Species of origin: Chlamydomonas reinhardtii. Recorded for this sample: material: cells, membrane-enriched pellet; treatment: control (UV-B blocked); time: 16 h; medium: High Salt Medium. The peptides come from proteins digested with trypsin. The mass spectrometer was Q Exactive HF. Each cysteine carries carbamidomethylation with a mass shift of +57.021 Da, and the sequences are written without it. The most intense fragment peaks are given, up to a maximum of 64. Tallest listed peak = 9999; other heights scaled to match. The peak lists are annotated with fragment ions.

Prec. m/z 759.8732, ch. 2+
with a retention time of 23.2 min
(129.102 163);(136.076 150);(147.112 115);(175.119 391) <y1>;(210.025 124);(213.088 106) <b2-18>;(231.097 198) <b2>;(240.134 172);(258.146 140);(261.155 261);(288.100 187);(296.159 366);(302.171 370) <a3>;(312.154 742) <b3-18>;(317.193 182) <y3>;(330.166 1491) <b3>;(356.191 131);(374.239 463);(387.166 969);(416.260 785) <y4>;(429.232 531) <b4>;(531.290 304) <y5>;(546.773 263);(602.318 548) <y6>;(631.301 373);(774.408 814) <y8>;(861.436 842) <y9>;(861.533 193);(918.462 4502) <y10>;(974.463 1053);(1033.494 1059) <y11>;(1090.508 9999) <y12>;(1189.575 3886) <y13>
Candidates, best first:
* (fo)-TTVVGDGSTAADVAAR - 85%
Theoretical neutral mass: 1517.7322 Da; Error: -0.2 ppm; Bond coverage: 12 of 15; Neutral mass: 1517.732 Da